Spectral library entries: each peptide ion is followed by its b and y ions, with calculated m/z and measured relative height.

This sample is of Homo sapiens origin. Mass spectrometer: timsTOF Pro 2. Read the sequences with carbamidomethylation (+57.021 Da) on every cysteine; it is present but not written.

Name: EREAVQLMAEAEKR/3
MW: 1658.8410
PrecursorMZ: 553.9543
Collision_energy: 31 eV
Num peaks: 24
286.151 167 b(2)
293.153 548 b(5)^2
303.214 249 y(2)
352.190 781 y(6)^2
357.182 436 b(6)^2
413.725 456 b(7)^2
417.711 370 y(7)^2
432.257 198 y(3)
479.245 350 b(8)^2
486.231 375 b(4)
503.294 639 y(4)
514.763 624 b(9)^2
538.282 390 y(9)^2
585.299 908 b(5)
632.336 740 y(5)
679.324 654 b(12)^2
703.373 817 y(6)
713.358 999 b(6)
826.442 619 b(7)
834.414 421 y(7)
947.498 284 y(8)
957.482 426 b(8)
1028.519 243 b(9)
1157.562 162 b(10)

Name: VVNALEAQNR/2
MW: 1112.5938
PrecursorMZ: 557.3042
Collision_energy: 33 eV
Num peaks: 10
313.187 274 b(3)
384.224 541 b(4)
417.220 642 y(3)
488.258 488 y(4)
497.308 303 b(5)
617.300 868 y(5)
730.384 963 y(6)
801.421 714 y(7)
915.464 999 y(8)
1014.533 262 y(9)

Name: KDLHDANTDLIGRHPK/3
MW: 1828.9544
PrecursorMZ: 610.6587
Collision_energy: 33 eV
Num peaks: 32
244.129 405 b(2)
247.640 400 b(4)^2
357.213 387 b(3)
381.224 124 y(3)
397.693 350 b(7)^2
410.761 479 y(7)^2
494.272 295 b(4)
505.731 999 b(9)^2
537.326 249 y(4)
562.273 474 b(10)^2
594.347 295 y(5)
609.299 267 b(5)
611.339 925 y(11)^2
618.815 341 b(11)^2
668.852 525 y(12)^2
680.336 244 b(6)
707.431 433 y(6)
725.376 285 b(13)^2
737.381 553 y(13)^2
793.905 585 b(14)^2
793.924 456 y(14)^2
794.379 221 b(7)
820.515 318 y(7)
842.432 253 b(15)^2
851.437 373 y(15)^2
895.427 207 b(8)
935.542 331 y(8)
1010.454 147 b(9)
1123.538 221 b(10)
1150.633 267 y(10)
1221.670 359 y(11)
1336.697 157 y(12)

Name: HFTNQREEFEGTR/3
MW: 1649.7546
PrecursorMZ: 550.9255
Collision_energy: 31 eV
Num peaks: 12
285.135 401 b(2)
333.188 265 y(3)
462.231 270 y(4)
500.225 505 b(4)
512.246 354 y(8)^2
609.299 619 y(5)
633.297 370 y(10)^2
659.794 380 b(10)^2
683.821 770 y(11)^2
688.305 270 b(11)^2
757.355 999 y(12)^2
867.384 281 y(7)

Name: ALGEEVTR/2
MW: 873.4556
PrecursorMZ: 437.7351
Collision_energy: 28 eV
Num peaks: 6
371.193 503 b(4)
375.235 407 y(3)
504.278 466 y(4)
633.320 540 y(5)
690.342 999 y(6)
803.426 451 y(7)

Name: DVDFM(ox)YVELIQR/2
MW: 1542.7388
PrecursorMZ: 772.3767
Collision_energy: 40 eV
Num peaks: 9
303.178 637 y(2)
416.262 999 y(3)
477.198 894 b(4)
529.346 975 y(4)
658.388 370 y(5)
757.457 725 y(6)
787.297 370 b(6)
920.520 693 y(7)
1067.555 926 y(8)

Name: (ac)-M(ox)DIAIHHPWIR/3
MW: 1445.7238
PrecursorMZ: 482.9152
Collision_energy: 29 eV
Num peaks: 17
286.171 999 y(4)^2
288.203 451 y(2)
305.080 703 b(2)
354.701 601 y(5)^2
423.230 758 y(6)^2
474.282 457 y(3)
479.772 403 y(7)^2
489.201 317 b(4)
515.291 822 y(8)^2
571.335 548 y(4)
571.833 596 y(9)^2
602.285 424 b(5)
629.346 473 y(10)^2
708.394 559 y(5)
845.453 483 y(6)
958.537 322 y(7)
1029.574 354 y(8)

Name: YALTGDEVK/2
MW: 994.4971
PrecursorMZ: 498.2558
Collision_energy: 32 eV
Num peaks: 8
235.108 503 b(2)
375.224 489 y(3)
449.239 559 b(4)
490.251 314 y(4)
547.272 594 y(5)
648.320 999 y(6)
761.404 531 y(7)
832.441 734 y(8)